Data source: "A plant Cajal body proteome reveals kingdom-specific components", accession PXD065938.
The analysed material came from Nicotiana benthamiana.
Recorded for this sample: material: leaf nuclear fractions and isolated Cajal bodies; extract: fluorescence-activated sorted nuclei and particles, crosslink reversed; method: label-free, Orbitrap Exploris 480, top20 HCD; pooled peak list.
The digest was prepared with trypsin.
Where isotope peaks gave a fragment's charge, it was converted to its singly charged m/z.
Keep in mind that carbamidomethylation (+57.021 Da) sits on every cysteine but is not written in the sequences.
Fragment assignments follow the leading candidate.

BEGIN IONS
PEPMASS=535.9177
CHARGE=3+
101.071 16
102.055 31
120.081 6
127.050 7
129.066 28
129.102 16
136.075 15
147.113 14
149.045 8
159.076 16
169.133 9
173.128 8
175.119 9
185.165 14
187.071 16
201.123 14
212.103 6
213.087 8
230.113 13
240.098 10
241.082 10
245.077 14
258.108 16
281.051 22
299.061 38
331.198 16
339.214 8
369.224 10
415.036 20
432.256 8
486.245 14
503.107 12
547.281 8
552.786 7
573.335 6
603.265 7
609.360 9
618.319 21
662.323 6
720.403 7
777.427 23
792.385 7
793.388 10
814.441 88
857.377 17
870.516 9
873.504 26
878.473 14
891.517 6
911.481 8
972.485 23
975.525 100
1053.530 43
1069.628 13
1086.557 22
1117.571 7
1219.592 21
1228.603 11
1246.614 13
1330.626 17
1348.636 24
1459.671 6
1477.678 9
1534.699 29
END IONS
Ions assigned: 101.071: a_2; 102.055: imm E; 120.081: imm F; 129.066: b_2; 129.102: y_1-H2O; 147.113: y_1; 230.113: a_3; 240.098: b_3-H2O; 258.108: b_3; 331.198: y_3; 552.786: y_10(2+); 573.335: y_5; 720.403: y_6; 777.427: y_7; 878.473: y_8; 975.525: y_9; 1086.557: y_10-H2O; 1219.592: y_11; 1330.626: y_12-H2O; 1348.636: y_12; 1459.671: y_13-H2O; 1477.678: y_13; 1534.699: y_14
Matches:
1. AGEEDEPTGFNKPSK (0.99)
Modified residues: none; Elemental formula: C68H104N18O27; Precursor error: -0.3 ppm; Explained intensity: 42%; Neutral mass: 1604.731 Da; Stretches of unproven order: N11-K12, P13-S14